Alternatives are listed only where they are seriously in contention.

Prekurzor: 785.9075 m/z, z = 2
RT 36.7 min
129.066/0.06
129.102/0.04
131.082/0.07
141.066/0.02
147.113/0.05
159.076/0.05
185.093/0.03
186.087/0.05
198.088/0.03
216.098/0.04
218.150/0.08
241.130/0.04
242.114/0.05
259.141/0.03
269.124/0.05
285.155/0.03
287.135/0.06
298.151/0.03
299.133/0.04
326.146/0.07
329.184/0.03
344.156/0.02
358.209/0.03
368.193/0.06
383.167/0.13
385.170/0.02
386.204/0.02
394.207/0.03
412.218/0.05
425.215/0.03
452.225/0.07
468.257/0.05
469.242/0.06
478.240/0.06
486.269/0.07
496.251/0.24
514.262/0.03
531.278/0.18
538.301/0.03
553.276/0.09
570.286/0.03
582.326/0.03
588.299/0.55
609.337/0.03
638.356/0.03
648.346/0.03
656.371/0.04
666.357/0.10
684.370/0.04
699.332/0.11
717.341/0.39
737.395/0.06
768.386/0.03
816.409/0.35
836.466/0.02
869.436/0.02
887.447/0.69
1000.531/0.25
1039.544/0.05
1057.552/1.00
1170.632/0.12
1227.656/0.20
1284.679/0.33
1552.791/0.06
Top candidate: GAGTGGLGLAVEGPSEAK, probability 0.99
Modified residues: none
Calculated monoisotopic mass: 1569.7999 Da
Mass error: +0.4 ppm
Explained intensity: 88%
Bond coverage: 14 of 17
Protein match: Filamin-A (FLNA, P21333)
Organism: Homo sapiens
Neutral mass: 1569.800 Da
Residues whose order the peaks leave open: G1-A2, P14-E16
Ion assignments:
y_1: 147.113
y_2: 218.150
y_5: 531.278
y_6: 588.299
y_7: 717.341
y_8: 816.409
y_9: 887.447
y_10: 1000.531
y_11: 1057.552
y_12: 1170.632
y_13: 1227.656
y_14: 1284.679
b_2: 129.066
b_3: 186.087
b_4: 287.135
b_5: 344.156
b_7: 514.262
b_9: 684.370
y_1-H2O: 129.102
y_3-H2O: 329.184
y_6-H2O: 570.286
y_7-H2O: 699.332
y_9-H2O: 869.436
y_11-H2O: 1039.544
b_4-H2O: 269.124
b_5-H2O: 326.146
b_6-H2O: 383.167
b_7-H2O: 496.251
b_8-H2O: 553.276
b_9-H2O: 666.357
b_10-H2O: 737.395
b_11-H2O: 836.466
a_4: 259.141
a_7: 486.269
a_9: 656.371
internal GT-CO: 131.082
internal GT-H2O: 141.066
internal GT: 159.076
internal PS: 185.093
internal GTG-H2O: 198.088
internal GTG: 216.098
internal GPS: 242.114
internal GGLG: 285.155
internal PSEA: 385.170

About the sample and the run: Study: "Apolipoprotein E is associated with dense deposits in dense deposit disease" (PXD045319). Source organism: Homo sapiens. Recorded for this sample: material: laser-microdissected glomeruli (FFPE kidney biopsy). The peptides result from digestion with trypsin.